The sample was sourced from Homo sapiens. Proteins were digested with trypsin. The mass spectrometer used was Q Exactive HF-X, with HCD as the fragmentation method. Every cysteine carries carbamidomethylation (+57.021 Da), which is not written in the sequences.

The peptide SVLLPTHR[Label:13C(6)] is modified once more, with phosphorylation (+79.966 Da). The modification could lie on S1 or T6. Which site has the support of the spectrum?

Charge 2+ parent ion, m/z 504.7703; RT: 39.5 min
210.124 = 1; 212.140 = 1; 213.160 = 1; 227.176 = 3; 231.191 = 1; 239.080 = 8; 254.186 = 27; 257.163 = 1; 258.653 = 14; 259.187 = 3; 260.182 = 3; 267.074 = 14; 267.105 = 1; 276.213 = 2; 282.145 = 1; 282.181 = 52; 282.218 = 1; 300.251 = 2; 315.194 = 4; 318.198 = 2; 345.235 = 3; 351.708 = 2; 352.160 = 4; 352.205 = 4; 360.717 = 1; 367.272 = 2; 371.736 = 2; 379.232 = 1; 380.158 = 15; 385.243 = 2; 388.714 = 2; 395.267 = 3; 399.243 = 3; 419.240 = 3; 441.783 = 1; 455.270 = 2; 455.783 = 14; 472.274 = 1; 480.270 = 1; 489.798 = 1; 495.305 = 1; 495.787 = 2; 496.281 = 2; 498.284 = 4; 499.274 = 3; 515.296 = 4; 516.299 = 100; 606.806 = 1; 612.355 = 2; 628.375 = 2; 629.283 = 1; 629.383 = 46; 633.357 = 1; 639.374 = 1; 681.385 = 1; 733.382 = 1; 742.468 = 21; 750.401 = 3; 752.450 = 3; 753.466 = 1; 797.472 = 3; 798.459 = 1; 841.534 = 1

So it is S1: S[Phospho]VLLPTHR[Label:13C(6)]. The evidence from y4 at 516.299, y5 at 629.383 and y6 at 742.468 fits S1 and not T6.

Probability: 99%
Ions assigned:
- y4, 516.299
- b3-98, 282.181
- y5, 629.383
- y6, 742.468
- b3, 380.158
- y4^2, 258.653
- b2, 267.074
- prec-98^2, 455.783
- a2, 239.080
- a3, 352.160
- y4-18, 498.284
- y5^2, 315.194
- y4-17, 499.274
- b4-98, 395.267
- int(LL), 227.176
- y5-17, 612.355
- y6^2, 371.736
- y2, 318.198
- int(VL), 213.160
- y7, 841.534